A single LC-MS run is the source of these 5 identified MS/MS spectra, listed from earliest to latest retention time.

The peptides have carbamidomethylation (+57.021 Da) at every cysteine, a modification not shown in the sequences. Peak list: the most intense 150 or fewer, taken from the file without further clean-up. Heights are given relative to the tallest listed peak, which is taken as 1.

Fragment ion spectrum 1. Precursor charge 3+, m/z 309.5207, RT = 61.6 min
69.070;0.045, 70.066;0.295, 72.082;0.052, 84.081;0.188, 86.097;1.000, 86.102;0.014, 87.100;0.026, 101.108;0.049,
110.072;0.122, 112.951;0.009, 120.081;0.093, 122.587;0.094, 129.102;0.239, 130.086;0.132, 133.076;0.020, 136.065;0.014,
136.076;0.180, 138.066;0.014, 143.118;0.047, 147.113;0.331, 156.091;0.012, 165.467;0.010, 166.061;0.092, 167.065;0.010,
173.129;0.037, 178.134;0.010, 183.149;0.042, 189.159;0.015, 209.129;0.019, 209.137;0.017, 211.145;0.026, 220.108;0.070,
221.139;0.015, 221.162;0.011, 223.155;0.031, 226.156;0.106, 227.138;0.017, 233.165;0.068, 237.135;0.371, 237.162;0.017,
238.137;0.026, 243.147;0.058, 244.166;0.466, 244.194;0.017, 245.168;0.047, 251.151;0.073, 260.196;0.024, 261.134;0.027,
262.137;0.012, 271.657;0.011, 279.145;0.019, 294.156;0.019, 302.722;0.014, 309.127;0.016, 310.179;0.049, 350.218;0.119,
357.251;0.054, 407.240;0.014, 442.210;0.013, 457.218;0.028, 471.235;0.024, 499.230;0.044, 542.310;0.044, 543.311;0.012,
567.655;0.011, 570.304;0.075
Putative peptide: VHLYGIPK (highly likely, 95%)
Modified residues: none
Molecular formula: C45H71N11O10
Precursor mass error: +1.9 ppm
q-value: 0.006
Source protein: Galectin (lec-4, Q9GNP5)
Species: Caenorhabditis elegans
Residues the ladder does not order: V1-H2, Y4-G5
Assigned peaks: {"70.066": "imm. P", "72.082": "imm. V", "84.081": "imm. K-NH3", "86.097": "imm. L/I", "87.100": "imm. L/I isotope", "101.108": "imm. K", "110.072": "imm. H", "122.587": "y2++", "129.102": "y1-H2O", "130.086": "y1-NH3", "136.076": "imm. Y", "147.113": "y1", "183.149": "int. IP-CO", "209.137": "a2", "211.145": "int. IP", "223.155": "int. HL-CO", "226.156": "y2-H2O", "227.138": "y2-NH3", "237.135": "b2", "238.137": "b2 isotope", "244.166": "y2", "245.168": "y2 isotope", "251.151": "int. HL", "350.218": "b3", "357.251": "y3", "471.235": "int. HLYG", "542.310": "a5", "543.311": "a5 isotope", "570.304": "b5"}

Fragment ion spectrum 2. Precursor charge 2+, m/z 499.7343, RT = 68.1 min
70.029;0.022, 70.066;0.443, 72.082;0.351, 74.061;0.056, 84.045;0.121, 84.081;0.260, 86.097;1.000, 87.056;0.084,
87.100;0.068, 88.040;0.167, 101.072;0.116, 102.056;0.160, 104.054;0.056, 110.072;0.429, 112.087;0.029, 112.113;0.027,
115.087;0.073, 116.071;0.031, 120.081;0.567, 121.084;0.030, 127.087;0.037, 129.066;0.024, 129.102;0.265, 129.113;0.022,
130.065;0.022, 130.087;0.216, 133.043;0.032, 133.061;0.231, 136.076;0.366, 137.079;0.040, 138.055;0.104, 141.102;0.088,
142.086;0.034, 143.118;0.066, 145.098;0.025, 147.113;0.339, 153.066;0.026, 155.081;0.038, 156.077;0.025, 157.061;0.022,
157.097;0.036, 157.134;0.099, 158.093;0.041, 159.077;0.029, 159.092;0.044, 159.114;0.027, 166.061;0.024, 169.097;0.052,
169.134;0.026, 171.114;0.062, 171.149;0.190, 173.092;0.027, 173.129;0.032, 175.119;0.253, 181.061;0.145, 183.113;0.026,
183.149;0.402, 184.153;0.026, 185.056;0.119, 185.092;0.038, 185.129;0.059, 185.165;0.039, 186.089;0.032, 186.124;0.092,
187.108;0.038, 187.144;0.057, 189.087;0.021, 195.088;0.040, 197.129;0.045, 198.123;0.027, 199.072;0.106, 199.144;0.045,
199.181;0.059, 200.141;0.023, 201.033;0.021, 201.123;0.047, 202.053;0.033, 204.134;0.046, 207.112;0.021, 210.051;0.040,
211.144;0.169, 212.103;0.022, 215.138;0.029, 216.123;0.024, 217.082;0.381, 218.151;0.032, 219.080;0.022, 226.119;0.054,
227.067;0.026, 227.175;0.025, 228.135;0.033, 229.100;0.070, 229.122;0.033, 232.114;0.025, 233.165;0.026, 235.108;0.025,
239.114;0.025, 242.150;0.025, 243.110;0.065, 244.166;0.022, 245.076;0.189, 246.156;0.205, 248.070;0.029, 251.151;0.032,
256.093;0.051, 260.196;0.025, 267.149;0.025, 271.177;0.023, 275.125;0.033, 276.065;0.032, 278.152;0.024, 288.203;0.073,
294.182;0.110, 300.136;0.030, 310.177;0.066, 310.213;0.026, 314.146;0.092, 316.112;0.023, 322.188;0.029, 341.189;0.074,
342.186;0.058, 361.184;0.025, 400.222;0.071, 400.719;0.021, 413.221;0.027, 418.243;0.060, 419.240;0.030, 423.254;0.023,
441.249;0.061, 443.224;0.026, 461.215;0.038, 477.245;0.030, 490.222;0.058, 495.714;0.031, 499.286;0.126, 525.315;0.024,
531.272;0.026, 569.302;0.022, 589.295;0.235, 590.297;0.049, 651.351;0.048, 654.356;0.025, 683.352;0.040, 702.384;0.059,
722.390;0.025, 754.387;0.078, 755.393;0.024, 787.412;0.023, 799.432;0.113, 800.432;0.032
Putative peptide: DEANQFFK (almost certain, 98%)
Modified residues: none
Molecular formula: C45H63N11O15
Precursor mass error: +3.5 ppm
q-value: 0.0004
Source protein: Serine/threonine-protein phosphatase 5 (pph-5, Q9NES8)
Species: Caenorhabditis elegans
Residues the ladder does not order: D1-E2
Assigned peaks: {"84.045": "imm. E-H2O", "84.081": "imm. K-NH3", "87.056": "imm. N", "88.040": "a1", "101.072": "imm. Q", "102.056": "imm. E", "120.081": "imm. F", "121.084": "imm. F isotope", "129.102": "y1-H2O", "130.087": "y1-NH3", "147.113": "y1", "217.082": "a2", "227.067": "b2-H2O", "245.076": "b2", "294.182": "y2", "316.112": "b3", "441.249": "y3", "569.302": "y4", "683.352": "y5", "754.387": "y6", "755.393": "y6 isotope"}

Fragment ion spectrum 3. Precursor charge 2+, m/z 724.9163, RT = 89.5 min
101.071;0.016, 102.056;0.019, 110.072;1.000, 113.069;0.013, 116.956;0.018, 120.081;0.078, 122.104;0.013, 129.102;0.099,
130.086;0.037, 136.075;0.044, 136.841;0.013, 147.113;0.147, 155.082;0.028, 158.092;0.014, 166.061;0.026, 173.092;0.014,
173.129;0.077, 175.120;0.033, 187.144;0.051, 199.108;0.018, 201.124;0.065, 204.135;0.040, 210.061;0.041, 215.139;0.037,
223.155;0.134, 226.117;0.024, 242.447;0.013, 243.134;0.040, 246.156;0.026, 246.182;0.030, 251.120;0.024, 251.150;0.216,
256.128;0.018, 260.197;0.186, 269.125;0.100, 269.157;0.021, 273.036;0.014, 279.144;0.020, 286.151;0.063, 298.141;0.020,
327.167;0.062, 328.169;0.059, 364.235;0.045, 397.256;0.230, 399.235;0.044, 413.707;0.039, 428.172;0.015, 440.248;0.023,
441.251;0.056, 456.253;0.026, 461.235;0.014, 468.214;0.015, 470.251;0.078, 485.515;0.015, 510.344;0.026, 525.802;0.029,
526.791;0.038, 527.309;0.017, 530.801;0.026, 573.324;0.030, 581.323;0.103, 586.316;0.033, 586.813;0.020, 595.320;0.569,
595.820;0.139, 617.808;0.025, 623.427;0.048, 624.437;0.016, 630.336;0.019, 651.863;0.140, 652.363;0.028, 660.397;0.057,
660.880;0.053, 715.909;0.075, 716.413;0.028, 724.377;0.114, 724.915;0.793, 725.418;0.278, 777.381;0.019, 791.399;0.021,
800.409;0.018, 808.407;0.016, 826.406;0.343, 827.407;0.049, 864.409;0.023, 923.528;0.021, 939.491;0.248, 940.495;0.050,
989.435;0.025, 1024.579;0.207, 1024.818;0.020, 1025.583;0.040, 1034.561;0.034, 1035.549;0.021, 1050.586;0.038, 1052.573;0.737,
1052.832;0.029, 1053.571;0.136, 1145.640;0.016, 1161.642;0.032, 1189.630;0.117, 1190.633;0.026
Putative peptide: ERLPGASDIIHIK (almost certain, 99%)
Modified residues: none
Molecular formula: C64H109N19O19
Precursor mass error: +2.3 ppm
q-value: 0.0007
Source protein: Small ribosomal subunit protein eS4 (rps-4, Q9N3X2)
Species: Caenorhabditis elegans
Residues the ladder does not order: P4-D8
Assigned peaks: {"102.056": "a1", "110.072": "imm. H", "129.102": "y1-H2O", "130.086": "y1-NH3", "147.113": "y1", "155.082": "int. PG", "223.155": "int. IH-CO", "226.117": "int. PGA", "251.150": "int. IH", "260.197": "y2", "269.125": "b2-NH3", "286.151": "b2", "364.235": "int. IIH", "397.256": "y3", "399.235": "b3", "413.707": "b8++", "440.248": "y8-NH3++", "470.251": "b9++", "510.344": "y4", "525.802": "y10++", "526.791": "b10++", "586.316": "b11-H2O++", "586.813": "b11-H2O++ isotope", "595.320": "b11++", "595.820": "b11++ isotope", "623.427": "y5", "651.863": "b12++", "652.363": "b12++ isotope", "660.397": "y12++", "715.909": "precursor-H2O++", "716.413": "precursor-H2O++ isotope", "724.915": "precursor++", "725.418": "precursor++ isotope", "826.406": "b8", "827.407": "b8 isotope", "939.491": "b9", "940.495": "b9 isotope", "1024.579": "a10", "1025.583": "a10 isotope", "1034.561": "b10-H2O", "1035.549": "b10-NH3", "1050.586": "y10", "1052.573": "b10", "1053.571": "b10 isotope", "1161.642": "a11", "1189.630": "b11", "1190.633": "b11 isotope"}

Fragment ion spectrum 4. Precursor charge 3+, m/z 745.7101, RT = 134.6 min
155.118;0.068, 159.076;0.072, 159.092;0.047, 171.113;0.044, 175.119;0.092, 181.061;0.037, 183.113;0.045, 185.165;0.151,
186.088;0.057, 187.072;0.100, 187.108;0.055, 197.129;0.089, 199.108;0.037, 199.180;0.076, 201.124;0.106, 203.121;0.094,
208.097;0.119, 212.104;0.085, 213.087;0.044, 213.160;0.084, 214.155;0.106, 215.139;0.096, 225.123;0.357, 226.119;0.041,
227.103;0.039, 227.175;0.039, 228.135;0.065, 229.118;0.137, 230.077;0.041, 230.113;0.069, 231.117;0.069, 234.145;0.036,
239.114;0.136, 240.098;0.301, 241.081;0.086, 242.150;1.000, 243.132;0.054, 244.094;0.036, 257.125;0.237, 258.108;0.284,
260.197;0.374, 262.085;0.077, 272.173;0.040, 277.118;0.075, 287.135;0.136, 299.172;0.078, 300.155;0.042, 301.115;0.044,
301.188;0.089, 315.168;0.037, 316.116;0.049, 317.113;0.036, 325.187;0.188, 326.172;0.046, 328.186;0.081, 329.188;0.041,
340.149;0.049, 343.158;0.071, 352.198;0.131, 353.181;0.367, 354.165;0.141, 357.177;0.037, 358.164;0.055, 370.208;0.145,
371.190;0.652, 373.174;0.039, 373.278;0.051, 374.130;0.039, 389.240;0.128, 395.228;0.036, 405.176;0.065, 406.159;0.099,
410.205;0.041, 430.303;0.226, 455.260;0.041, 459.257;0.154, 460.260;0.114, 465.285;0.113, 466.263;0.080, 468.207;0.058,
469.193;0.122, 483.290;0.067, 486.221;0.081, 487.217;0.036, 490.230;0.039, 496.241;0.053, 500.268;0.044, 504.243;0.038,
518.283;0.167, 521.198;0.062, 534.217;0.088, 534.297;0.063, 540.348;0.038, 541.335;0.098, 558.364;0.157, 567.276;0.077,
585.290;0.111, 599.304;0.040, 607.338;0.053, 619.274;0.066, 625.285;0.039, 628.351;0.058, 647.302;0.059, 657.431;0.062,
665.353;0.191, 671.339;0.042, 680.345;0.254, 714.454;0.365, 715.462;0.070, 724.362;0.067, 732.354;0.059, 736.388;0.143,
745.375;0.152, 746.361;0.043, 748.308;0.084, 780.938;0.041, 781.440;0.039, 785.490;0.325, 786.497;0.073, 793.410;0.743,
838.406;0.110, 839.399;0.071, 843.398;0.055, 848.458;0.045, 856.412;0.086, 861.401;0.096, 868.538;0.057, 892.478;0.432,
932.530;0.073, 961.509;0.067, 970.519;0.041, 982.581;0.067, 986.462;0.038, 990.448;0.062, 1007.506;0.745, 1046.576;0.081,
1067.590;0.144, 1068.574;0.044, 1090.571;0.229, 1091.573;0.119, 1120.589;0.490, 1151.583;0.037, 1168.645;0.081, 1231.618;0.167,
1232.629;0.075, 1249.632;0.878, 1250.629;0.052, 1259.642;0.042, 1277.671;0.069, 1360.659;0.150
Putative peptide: QQILGSDNFGENM(ox)AGVQGLLK (almost certain, 99%)
Modified residues: oxidation on M13
Molecular formula: C95H155N27O33S
Precursor mass error: +3.7 ppm
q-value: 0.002
Source protein: Spectrin alpha chain (spc-1, Q21408)
Species: Caenorhabditis elegans
Residues the ladder does not order: G5-N8, F9-E11, L20-K21
Assigned peaks: {"228.135": "int. AGV", "239.114": "b2-H2O", "240.098": "b2-NH3", "257.125": "b2", "260.197": "y2", "299.172": "int. QGL", "301.115": "int. GEN", "352.198": "b3-H2O", "353.181": "b3-NH3", "370.208": "b3", "373.174": "int. LGSD", "373.278": "y3", "374.130": "int. GSDN", "430.303": "y4", "465.285": "b4-H2O", "466.263": "b4-NH3", "483.290": "b4", "541.335": "y5-NH3", "558.364": "y5", "657.431": "y6", "714.454": "y7", "715.462": "y7 isotope", "724.362": "b7-H2O", "785.490": "y8", "786.497": "y8 isotope", "838.406": "b8-H2O", "839.399": "b8-NH3", "856.412": "b8", "932.530": "y9", "986.462": "b9-NH3", "1046.576": "y10"}
Apparently also in the isolation window: IQEIDVGAFEELK, charge 2, m/z 745.89; its peaks: b2 242.150, b3 371.190, y3 389.240, y4 518.283, b5 599.304, y5 665.353, y6 736.388, y7 793.410, y8 892.478, y9 1007.506, y10 1120.589, y11 1249.632

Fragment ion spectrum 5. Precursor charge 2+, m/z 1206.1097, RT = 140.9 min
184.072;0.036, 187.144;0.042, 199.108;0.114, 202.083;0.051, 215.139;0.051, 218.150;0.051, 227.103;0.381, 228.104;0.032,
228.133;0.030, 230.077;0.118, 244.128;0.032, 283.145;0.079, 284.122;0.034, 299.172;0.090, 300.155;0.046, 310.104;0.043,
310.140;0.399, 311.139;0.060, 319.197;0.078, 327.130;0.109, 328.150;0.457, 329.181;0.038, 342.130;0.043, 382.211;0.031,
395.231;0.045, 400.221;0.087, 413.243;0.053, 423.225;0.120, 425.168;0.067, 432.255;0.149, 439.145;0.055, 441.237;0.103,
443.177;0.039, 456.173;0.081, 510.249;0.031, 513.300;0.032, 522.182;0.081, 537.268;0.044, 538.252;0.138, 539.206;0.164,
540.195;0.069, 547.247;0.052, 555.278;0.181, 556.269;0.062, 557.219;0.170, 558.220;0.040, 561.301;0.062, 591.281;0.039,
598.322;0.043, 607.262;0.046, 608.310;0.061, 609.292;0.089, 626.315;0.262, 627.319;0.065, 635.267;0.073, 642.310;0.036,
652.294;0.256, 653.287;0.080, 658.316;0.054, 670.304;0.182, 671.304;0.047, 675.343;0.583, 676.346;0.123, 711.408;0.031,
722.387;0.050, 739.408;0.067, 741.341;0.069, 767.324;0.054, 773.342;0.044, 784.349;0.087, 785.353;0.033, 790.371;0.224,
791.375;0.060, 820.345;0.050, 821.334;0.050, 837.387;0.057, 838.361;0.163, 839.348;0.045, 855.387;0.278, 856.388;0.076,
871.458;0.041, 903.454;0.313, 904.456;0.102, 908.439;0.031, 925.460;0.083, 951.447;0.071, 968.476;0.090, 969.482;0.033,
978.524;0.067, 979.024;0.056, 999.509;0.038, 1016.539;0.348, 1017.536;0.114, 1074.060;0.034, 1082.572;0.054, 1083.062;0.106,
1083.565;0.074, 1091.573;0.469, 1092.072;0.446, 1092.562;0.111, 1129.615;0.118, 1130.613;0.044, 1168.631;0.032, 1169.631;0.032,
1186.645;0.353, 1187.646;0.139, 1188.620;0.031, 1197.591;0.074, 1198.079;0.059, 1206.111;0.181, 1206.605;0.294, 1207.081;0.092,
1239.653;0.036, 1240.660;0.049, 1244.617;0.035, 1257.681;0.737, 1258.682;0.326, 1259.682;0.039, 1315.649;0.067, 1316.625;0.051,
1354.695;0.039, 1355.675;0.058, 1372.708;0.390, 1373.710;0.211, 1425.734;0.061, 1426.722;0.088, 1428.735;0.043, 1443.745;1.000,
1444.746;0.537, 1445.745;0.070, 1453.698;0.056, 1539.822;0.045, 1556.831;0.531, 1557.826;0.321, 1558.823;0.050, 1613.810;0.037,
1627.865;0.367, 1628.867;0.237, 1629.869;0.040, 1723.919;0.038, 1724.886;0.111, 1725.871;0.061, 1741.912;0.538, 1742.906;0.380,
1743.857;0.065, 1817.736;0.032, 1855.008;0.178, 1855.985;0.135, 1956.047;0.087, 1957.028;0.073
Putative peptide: NDPETLNAIADAGIILDNEREK (almost certain, 99%)
Modified residues: none
Molecular formula: C101H167N29O39
Precursor mass error: +3.0 ppm
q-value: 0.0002
Source protein: Aminopeptidase-like protein AC3.5 (AC3.5, Q17405)
Species: Caenorhabditis elegans
Residues the ladder does not order: N1-D2, R20-K22
Assigned peaks: {"187.144": "int. TL-CO", "199.108": "int. PE-CO", "202.083": "a2", "215.139": "int. TL", "227.103": "int. PE", "228.104": "int. PE isotope", "228.133": "int. LN", "230.077": "b2", "299.172": "int. LNA", "300.155": "int. IAD", "310.104": "b3-NH3", "310.140": "int. PET-H2O", "327.130": "b3", "328.150": "int. PET", "329.181": "int. TLN", "342.130": "int. DPE", "400.221": "int. TLNA", "432.255": "y3", "439.145": "b4-NH3", "441.237": "int. PETL", "443.177": "int. DPET", "456.173": "b4", "539.206": "b5-H2O", "540.195": "b5-NH3", "555.278": "int. PETLN", "557.219": "b5", "558.220": "b5 isotope", "561.301": "y4", "626.315": "int. PETLNA", "627.319": "int. PETLNA isotope", "642.310": "a6", "652.294": "b6-H2O", "658.316": "y5-NH3", "670.304": "b6", "671.304": "b6 isotope", "675.343": "y5", "676.346": "y5 isotope", "767.324": "b7-NH3", "773.342": "y6-NH3", "784.349": "b7", "785.353": "b7 isotope", "790.371": "y6", "791.375": "y6 isotope", "838.361": "b8-NH3", "855.387": "b8", "856.388": "b8 isotope", "871.458": "y16++", "903.454": "y7", "904.456": "y7 isotope", "951.447": "b9-NH3", "968.476": "b9", "969.482": "b9 isotope", "978.524": "y18++", "979.024": "y18++ isotope", "999.509": "y8-NH3", "1016.539": "y8", "1017.536": "y8 isotope", "1082.572": "y20-H2O++", "1083.062": "y20-NH3++", "1083.565": "y20-NH3++ isotope", "1091.573": "y20++", "1092.072": "y20++ isotope", "1129.615": "y9", "1130.613": "y9 isotope", "1168.631": "y10-H2O", "1169.631": "y10-H2O isotope", "1186.645": "y10", "1187.646": "y10 isotope", "1197.591": "precursor-NH3++", "1206.111": "precursor++", "1206.605": "precursor++ isotope", "1240.660": "y11-NH3", "1257.681": "y11", "1258.682": "y11 isotope", "1259.682": "y11 2nd isotope", "1354.695": "y12-H2O", "1355.675": "y12-NH3", "1372.708": "y12", "1373.710": "y12 isotope", "1425.734": "y13-H2O", "1426.722": "y13-NH3", "1443.745": "y13", "1444.746": "y13 isotope", "1445.745": "y13 2nd isotope", "1556.831": "y14", "1557.826": "y14 isotope", "1558.823": "y14 2nd isotope", "1627.865": "y15", "1628.867": "y15 isotope", "1629.869": "y15 2nd isotope", "1724.886": "y16-NH3", "1741.912": "y16", "1742.906": "y16 isotope", "1855.008": "y17", "1956.047": "y18"}

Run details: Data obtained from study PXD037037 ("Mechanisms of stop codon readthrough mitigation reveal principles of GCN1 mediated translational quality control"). The study's record names Caenorhabditis elegans and Homo sapiens. Protein digestion was performed with trypsin. The mass spectrometer used was Q Exactive HF, with HCD as the fragmentation method.